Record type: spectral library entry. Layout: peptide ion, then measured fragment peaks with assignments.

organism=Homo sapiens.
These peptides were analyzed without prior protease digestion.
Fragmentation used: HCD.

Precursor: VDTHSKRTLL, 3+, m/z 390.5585
110.071 608 imm. H
144.065 94
167.093 47
187.108 52 a2
189.087 125
191.954 58
195.088 58
211.119 48 int(TH-CO)
222.088 41
225.098 56 int(HS)
239.114 134 int(TH)
305.186 42
310.115 61
336.130 91 int(DTH-H2O)
348.219 62
354.141 105 int(DTH)
362.216 70
371.221 91
398.743 47
399.714 48
418.758 146 y7-H2O 2+
427.764 471 y7 2+
447.745 62
456.256 137
469.282 74 y8-H2O 2+
470.253 80
478.287 174 y8 2+
479.258 96
502.335 84 y4
526.795 102 y9-H2O 2+
535.801 281 y9 2+
558.374 43
586.365 53
604.377 98
630.429 217 y5
699.452 75 y6-H2O
700.442 59
717.461 999 y6
727.445 42
854.519 206 y7
Confidence: 0.99